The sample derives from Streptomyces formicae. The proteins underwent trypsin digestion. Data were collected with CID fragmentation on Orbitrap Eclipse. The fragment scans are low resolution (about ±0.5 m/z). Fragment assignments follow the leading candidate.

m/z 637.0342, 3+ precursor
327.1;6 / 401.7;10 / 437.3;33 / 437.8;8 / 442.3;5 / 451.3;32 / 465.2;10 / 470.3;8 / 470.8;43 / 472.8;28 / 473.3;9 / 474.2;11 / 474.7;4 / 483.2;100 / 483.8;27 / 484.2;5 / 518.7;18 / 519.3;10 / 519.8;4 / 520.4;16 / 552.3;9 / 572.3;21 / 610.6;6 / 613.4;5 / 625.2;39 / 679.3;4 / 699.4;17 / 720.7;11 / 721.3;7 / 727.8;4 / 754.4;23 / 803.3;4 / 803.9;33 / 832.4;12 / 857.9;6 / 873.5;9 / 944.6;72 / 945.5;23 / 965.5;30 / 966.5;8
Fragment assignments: [(451.3, "y1"), (552.3, "y2"), (754.4, "y4"), (965.5, "y7"), (483.2, "y7^2+"), (518.7, "y8^2+"), (401.7, "b5^2+"), (873.5, "b6"), (437.3, "b6^2+"), (944.6, "b7"), (472.8, "b7^2+"), (679.3, "b12^2+"), (474.2, "y7-H2O^2+"), (945.5, "b7 isotope"), (966.5, "y7 isotope")]
Leading candidate: (tmtpro)-GVIDIAAPGGDSTK(tmtpro)
Probability: 90%
Other contenders: -
Mods: a TMTpro tag on the N-terminus and a TMTpro tag on K14
Molecular formula: C71[13C]14H143N17[15N]4O27
Calculated monoisotopic mass: 1908.0813 Da
Precursor error: -0.3 ppm
Intensity explained: 56%
Bond coverage: 6 of 13
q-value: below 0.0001
Protein: Secreted subtilisin-like protease (KY5_1732, A0A291Q4P7)
Position in protein: 401-414
Organism: Streptomyces formicae
Observed mass: 1908.081 Da
Order taken from the database: G1-I5, P8-G10, D11-S12